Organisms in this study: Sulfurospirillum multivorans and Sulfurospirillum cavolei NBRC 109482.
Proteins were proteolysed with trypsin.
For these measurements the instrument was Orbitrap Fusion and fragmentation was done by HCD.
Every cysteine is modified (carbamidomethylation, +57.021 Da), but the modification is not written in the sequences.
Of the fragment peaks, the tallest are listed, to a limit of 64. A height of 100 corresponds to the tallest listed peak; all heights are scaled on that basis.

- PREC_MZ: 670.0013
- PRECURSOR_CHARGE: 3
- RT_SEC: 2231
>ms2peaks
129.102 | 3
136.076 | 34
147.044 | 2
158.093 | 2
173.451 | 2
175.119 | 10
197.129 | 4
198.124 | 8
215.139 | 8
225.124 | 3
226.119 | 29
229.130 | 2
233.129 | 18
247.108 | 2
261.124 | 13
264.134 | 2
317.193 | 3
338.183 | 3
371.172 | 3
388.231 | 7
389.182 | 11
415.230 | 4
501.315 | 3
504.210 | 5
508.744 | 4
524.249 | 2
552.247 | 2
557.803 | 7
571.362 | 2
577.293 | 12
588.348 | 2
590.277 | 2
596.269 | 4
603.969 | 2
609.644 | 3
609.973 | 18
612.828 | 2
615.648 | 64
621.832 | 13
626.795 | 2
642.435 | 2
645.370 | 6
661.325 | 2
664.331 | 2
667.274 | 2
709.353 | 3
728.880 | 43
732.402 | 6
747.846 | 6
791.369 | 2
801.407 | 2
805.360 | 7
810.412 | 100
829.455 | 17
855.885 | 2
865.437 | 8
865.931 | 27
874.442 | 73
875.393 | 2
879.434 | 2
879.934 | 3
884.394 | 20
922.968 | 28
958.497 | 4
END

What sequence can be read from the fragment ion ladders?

The precursor ion at m/z 670.0013 carries charge 3+, so its neutral mass is 2006.982 Da.

y series, C-terminal end first, starting from the mass of water plus a proton (19.018):
y1 175.119: +156.101 = R
y3 317.193: +142.074 = maybe A + A
y4 388.231: +71.038 = A
y5 501.315: +113.084 = L/I
y6 588.348: +87.033 = S
y7 645.370: +57.022 = G
y8 732.402: +87.032 = S
y9 829.455: +97.053 = P
y10 958.497: +129.042 = E
Difference between MH+ and the last y ion: 1049.49 = a stretch that the mass alone does not identify

We read the b series from the N-terminus, starting from a proton (1.007):
b2 261.124: +260.117 = a gap, perhaps L/I + M(+15.99), or P + Y
b3 389.182: +128.058 = Q
b4 552.247: +163.065 = Y
b5 667.274: +115.027 = D

Between the cleavages of b 667.274 and y 958.497, by the precursor mass: 383.23 = a stretch that the mass alone does not identify

Putting the steps together: (260.117 Da)QYD(383.23 Da)EPSGSLA(142.074 Da)R. This is not a full sequence. L is written for L/I.

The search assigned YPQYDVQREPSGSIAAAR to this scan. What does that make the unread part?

Gap 260.117 -> YP (260.116)
Gap 383.23 -> VQR (383.228)
Gap 142.074 -> AA (142.074)
Total: 2006.981 Da calculated, 2006.982 Da from the precursor.

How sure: 99%
Ions assigned: 136.076 is imm Y, 158.093 is y1-NH3, 175.119 is y1, 198.124 is internal-PQ-CO, 226.119 is internal-PQ, 229.130 is y2-NH3, 233.129 is a2, 261.124 is b2, 317.193 is y3, 371.172 is b3-H2O, 388.231 is y4, 389.182 is b3, 415.230 is y9++, 501.315 is y5, 504.210 is internal-PQYD, 524.249 is a4, 552.247 is b4, 557.803 is y11++, 588.348 is y6, 590.277 is b9++, 612.828 is y12-H2O++, 615.648 is y17+++, 621.832 is y12++, 645.370 is y7, 664.331 is p-NH3+++, 667.274 is b5, 728.880 is y14++, 732.402 is y8, 801.407 is y15-H2O++, 810.412 is y15++, 829.455 is y9, 865.437 is y16-H2O++, 865.931 is y16-NH3++, 874.442 is y16++, 922.968 is y17++, 958.497 is y10